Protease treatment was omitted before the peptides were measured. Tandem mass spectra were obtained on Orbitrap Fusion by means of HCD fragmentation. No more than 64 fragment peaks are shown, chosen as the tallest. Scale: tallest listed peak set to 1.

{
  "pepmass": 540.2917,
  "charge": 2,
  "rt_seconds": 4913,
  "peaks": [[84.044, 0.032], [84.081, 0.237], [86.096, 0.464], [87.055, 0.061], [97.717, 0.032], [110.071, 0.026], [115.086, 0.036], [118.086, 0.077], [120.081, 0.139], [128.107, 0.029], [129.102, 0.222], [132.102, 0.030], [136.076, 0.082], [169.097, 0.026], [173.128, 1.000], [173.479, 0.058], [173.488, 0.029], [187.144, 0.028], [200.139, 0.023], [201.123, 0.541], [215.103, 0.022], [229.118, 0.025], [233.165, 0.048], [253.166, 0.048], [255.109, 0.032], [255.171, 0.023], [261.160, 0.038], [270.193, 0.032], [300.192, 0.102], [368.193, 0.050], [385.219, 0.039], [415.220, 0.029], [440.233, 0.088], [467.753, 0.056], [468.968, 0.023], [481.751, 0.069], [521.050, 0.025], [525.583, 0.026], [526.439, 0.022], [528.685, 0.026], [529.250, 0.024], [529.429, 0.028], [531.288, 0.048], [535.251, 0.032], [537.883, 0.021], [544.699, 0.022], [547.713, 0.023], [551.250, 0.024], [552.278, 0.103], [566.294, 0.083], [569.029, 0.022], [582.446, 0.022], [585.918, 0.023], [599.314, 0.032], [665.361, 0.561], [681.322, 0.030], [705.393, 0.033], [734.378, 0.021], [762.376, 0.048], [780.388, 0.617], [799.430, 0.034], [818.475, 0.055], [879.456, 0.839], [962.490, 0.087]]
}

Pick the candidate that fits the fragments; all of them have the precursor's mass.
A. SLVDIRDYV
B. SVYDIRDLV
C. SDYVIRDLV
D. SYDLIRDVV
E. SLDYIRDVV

Result: A, SLVDIRDYV.

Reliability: 99%
Annotation: {"immonium L/I": 86.10, "y1": 118.09, "immonium Y": 136.08, "a2": 173.13, "b2": 201.12, "internal-VD": 215.10, "internal-DI": 229.12, "internal-IR": 270.19, "b3": 300.19, "internal-DIR": 385.22, "b4": 415.22, "y7^2+": 440.23, "b8^2+": 481.75, "parent-18^2+": 531.29, "y4-17": 535.25, "y4": 552.28, "y5": 665.36, "y6-18": 762.38, "y6": 780.39, "b7": 799.43, "y7": 879.46, "b8": 962.49}